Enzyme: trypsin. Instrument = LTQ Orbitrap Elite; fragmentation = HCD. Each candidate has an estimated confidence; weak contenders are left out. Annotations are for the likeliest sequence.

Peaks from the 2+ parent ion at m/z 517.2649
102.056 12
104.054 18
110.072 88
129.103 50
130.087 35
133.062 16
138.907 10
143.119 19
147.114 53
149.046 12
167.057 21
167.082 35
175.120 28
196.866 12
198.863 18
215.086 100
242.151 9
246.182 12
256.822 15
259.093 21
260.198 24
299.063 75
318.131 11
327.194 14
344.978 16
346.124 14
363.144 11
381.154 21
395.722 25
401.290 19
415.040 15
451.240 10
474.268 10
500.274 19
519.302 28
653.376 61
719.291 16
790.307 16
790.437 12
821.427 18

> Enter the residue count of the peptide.
Residues: 8.

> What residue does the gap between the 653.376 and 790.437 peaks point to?
The distance between the peaks is 137.061, which fits the residue mass of histidine (H), 137.059.

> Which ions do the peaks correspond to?
y1 +R (175.120) | y3 +IL (401.290) | y5 +HD (653.376) | y5^2+ (327.194) | y6 +H (790.437) | y6^2+ (395.722) | b3 +DQH (381.154) | y7-NH3^2+ (451.240) | b3-H2O (363.144) | immonium H (110.072)

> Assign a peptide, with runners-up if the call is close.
{"DQHHDILR": "high"}

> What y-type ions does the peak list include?
y1, y3, y5 and y6.

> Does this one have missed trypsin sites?
No.

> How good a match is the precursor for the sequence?
Theory gives m/z 517.2623; the error is then +5.0 ppm.